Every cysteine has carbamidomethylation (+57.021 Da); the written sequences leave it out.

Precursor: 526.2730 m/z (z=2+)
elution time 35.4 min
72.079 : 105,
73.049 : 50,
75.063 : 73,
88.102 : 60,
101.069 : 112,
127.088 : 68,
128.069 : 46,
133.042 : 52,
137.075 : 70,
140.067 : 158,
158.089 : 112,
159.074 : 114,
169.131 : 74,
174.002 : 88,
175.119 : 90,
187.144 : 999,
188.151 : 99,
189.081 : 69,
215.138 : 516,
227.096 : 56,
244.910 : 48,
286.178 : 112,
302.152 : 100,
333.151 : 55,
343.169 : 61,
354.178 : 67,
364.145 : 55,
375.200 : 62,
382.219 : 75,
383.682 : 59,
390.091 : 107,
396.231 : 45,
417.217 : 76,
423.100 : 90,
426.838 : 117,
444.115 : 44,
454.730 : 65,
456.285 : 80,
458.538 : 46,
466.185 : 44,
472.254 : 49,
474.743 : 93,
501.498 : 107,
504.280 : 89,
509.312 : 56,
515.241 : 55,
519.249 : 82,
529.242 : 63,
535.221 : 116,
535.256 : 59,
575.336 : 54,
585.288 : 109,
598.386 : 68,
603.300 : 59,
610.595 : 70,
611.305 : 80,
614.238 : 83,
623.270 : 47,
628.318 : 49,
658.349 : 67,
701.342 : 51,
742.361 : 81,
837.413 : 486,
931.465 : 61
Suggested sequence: TIAYEVAER - 98%
Modified residues: none | Elemental formula: C46H74N12O16 | Theoretical neutral mass: 1050.5346 Da | Mass error: -3.0 ppm | Share of listed intensity explained: 39% | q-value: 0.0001 | Observed mass: 1050.531 Da | Stretches of unproven order: T1-I2, E5-V6, A7-E8
Ion assignments: 187.144: a2; 215.138: b2; 837.413: y7; 286.178: b3; 585.288: y5-H2O; 72.079: imm. V; 175.119: y1; 375.200: y3; 603.300: y5

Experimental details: Species of origin: Haloferax mediterranei ATCC 33500. Experimental condition: strain: R-4 (ATCC 33500); material: membrane fraction (detergent micelles); genotype: wild type; treatment: anaerobic with 50 mM nitrate (denitrifying); time: 6 days anaerobic incubation; medium: 20% salt water with 0.5% yeast extract; extract: Triton X-100 solubilised membrane proteins; method: reversed-phase peptide LC, positive ESI QTOF, Auto MS/MS. Digestion of the proteins employed trypsin. Precursors were fragmented using CID.